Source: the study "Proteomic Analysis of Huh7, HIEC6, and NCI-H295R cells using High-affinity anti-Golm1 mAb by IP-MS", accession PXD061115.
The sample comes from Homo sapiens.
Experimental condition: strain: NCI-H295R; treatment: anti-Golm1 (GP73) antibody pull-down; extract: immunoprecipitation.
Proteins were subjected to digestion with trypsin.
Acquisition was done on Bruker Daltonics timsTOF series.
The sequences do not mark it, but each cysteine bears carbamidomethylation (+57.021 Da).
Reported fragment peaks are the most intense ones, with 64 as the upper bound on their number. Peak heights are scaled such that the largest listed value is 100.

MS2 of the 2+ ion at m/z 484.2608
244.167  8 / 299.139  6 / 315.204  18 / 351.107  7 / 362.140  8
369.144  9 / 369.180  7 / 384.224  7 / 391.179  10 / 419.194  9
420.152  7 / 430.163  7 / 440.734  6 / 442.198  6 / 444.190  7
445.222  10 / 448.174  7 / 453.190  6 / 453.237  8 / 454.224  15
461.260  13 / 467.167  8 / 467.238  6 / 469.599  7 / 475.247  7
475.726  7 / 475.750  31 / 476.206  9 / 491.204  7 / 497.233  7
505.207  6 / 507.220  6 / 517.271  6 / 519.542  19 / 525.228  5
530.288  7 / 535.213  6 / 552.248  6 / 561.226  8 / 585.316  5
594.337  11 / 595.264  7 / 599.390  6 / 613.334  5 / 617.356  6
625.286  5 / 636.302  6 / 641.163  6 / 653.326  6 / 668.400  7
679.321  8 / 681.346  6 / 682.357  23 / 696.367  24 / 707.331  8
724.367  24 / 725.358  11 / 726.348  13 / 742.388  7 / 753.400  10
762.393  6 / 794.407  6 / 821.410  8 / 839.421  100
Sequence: KLN[Ammonia-loss]DAQAPK
Chance of being right: 0.45
Alternative assignments: KLNDAQ[Ammonia-loss]APK, probability 0.20
Too few site-determining ions to place the modification firmly.
Matched peaks, assuming the first:
244.167 y2
315.204 y3
454.224 b4
475.750 parent-NH3++
636.302 b6-NH3
653.326 b6
696.367 a7
707.331 b7-NH3
724.367 b7
726.348 y7
821.410 b8
839.421 y8